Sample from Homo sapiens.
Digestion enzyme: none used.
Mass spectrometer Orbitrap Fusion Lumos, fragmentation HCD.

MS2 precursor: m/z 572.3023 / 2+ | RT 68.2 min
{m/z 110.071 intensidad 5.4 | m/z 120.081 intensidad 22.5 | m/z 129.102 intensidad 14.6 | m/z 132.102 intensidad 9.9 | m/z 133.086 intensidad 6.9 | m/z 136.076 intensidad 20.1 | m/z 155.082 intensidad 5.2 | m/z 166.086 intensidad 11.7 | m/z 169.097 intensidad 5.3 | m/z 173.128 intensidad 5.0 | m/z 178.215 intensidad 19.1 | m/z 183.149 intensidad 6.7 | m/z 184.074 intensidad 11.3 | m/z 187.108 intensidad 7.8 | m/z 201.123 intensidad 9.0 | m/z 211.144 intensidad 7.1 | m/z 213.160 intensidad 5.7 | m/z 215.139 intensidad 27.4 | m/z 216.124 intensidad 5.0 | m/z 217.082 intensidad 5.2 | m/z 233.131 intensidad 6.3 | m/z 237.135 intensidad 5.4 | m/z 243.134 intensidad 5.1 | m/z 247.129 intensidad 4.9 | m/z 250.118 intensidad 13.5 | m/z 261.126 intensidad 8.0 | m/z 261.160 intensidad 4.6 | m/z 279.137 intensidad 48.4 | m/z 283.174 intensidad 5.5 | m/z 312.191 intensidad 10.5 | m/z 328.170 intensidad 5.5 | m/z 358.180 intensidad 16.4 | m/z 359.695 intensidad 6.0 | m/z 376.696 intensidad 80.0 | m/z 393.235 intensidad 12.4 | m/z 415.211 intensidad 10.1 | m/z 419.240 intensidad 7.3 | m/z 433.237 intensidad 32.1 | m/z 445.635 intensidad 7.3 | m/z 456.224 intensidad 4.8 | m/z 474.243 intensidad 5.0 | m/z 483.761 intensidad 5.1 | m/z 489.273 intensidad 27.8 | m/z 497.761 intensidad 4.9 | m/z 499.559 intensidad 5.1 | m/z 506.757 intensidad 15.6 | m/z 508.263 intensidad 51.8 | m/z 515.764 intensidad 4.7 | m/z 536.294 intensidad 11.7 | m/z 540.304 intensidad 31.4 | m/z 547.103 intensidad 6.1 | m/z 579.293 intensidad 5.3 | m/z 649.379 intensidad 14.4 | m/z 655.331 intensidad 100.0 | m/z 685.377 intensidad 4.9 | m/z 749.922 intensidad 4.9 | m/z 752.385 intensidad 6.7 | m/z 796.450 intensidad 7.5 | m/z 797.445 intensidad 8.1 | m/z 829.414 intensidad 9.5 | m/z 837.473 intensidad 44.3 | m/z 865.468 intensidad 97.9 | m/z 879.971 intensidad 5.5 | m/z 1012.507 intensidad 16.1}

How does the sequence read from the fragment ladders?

Taking the precursor at m/z 572.3023 with its charge of 2+, we get a neutral mass of 1142.590 Da.

In the y series, reading runs from the C-terminus and begins at water plus a proton (19.018):
y1 132.102: +113.084 = L/I
y2 279.137: +147.035 = M(+15.99)
y4 489.273: +210.136 = a gap, perhaps L/I + P
Subtract the last y ion from the whole peptide (MH+): 654.32 = unidentified residues

b series read N-terminus first; origin at a proton (1.007):
b 393.235: +392.228 = unidentified residues
b 508.263: +115.028 = D
b 655.331: +147.068 = F
b 752.385: +97.054 = P
b 865.468: +113.083 = L/I
b 1012.507: +147.039 = M(+15.99)
From: last b ion; to: whole peptide (MH+ - H2O); difference: 113.08 = L/I

Sequence with mass gaps: (392.228 Da)DFPLM(ox)L. L is written for L/I.

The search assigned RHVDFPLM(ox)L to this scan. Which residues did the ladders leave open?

392.228 = RHV (calculated 392.228)
Whole peptide: calculated 1142.591 Da, measured 1142.590.

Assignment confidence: high, 99%
Annotation:
- 110.071: imm. H
- 120.081: imm. F
- 132.102: y1
- 183.149: internal-PL-CO
- 211.144: internal-PL
- 215.139: y2-CH4SO
- 237.135: internal-HV
- 261.126: y2-H2O
- 279.137: y2
- 328.170: b5^2
- 358.180: internal-PLM(ox)
- 376.696: b6^2
- 393.235: b3
- 433.237: b7^2
- 489.273: y4
- 506.757: b8^2
- 508.263: b4
- 540.304: precursor-CH4SO^2
- 655.331: b5
- 752.385: b6
- 837.473: a7
- 865.468: b7
- 1012.507: b8